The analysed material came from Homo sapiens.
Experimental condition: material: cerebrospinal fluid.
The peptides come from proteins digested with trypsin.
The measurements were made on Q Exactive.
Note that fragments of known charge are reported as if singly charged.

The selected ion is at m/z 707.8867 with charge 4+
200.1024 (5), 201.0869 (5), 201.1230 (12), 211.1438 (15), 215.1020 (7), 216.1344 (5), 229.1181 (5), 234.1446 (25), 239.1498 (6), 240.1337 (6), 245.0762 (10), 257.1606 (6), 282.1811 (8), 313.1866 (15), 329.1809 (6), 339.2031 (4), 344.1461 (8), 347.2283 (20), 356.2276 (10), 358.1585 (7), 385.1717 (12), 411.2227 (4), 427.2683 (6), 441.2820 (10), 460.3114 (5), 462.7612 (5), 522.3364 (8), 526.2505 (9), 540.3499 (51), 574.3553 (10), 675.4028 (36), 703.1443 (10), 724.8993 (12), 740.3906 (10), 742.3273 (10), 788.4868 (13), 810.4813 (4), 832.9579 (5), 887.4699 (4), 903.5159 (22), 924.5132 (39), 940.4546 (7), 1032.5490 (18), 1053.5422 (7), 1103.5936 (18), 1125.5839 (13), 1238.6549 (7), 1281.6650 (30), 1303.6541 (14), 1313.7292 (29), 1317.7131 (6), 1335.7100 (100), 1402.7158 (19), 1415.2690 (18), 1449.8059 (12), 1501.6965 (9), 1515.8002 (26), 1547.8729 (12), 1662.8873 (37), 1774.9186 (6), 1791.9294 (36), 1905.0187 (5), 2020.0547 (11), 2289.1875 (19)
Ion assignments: 234.14 is y(2) +SK | 347.23 is y(3) +L | 460.31 is y(4) +I | 574.36 is y(5) +N | 675.40 is y(6) +T | 788.49 is y(7) +I | 903.52 is y(8) +D | 1125.58 is y(10) +AE(na) | 1238.65 is y(11) +L | 1335.71 is y(12) +P | 724.90 is y(13)++ +L | 1547.87 is y(14) +V | 1662.89 is y(15) +D | 1791.93 is y(16) +E | 1905.02 is y(17) +L | 2020.05 is y(18) +D | 2289.19 is y(21) +PTA | 313.19 is b(3) +LAQ | 441.28 is b(4) +K | 540.35 is b(5) +V | 924.51 is b(9) | 462.76 is b(9)++ | 1281.67 is b(12) +LED | 216.13 is y(2)-H2O | 1317.71 is y(12)-H2O | 1774.92 is y(16)-NH3 | 887.47 is y(16)-H2O++ | 522.34 is b(5)-H2O | 200.10 is internal AQ | 201.12 is internal LS | 211.14 is internal LP | 215.10 is internal DV | 229.12 is internal DL | 245.08 is internal ED | 257.16 is internal QK | 282.18 is internal PLA | 329.18 is internal ITN | 344.15 is internal EDV | 356.23 is internal QKV | 358.16 is internal DLE | 385.17 is internal PTAD | 427.27 is internal AQKV
Proposed peptides:
1. LAQKVPTADLEDVLPLAEDITNILSK, carrying a sodium ion in place of a proton (+21.982 Da) at an undetermined site (fairly confident)
Source protein: Vitamin D-binding protein (GC, P02774)
Protein positions: 239-264
Neutral mass: 2827.518 Da